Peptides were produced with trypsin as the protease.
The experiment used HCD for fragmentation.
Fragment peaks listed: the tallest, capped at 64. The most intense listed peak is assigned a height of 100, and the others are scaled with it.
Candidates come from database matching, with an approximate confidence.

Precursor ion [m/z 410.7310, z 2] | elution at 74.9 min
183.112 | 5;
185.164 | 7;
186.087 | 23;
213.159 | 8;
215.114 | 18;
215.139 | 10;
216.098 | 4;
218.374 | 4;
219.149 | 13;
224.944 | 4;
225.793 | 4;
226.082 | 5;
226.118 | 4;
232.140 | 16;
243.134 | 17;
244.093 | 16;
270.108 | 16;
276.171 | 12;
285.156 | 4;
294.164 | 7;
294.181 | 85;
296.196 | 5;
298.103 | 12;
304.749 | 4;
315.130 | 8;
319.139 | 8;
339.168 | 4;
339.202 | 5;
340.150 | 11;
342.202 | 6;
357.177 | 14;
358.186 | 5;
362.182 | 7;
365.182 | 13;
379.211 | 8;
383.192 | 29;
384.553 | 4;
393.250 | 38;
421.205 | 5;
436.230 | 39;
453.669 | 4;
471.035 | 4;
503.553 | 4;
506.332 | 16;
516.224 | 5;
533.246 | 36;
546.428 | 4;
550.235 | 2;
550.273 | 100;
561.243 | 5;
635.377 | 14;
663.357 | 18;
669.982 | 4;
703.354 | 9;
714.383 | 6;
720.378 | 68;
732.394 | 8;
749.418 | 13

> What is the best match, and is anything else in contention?
ANELVFK
ID confidence: 0.99
Next best: none

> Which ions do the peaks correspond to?
186.087 [b2]; 276.171 [y2-H2O]; 294.181 [y2]; 298.103 [b3-NH3]; 315.130 [b3]; 339.168 [internal NEL-H2O]; 342.202 [internal ELV]; 357.177 [internal NEL]; 393.250 [y3]; 506.332 [y4]; 635.377 [y5]; 732.394 [y6-NH3]; 749.418 [y6]
Another precursor seems to contribute: VGINGFGR, charge 2, m/z 410.23; its peaks: 232.140 [y2]; 379.211 [y3]; 436.230 [y4]; 550.273 [y5]; 663.357 [y6]; 720.378 [y7]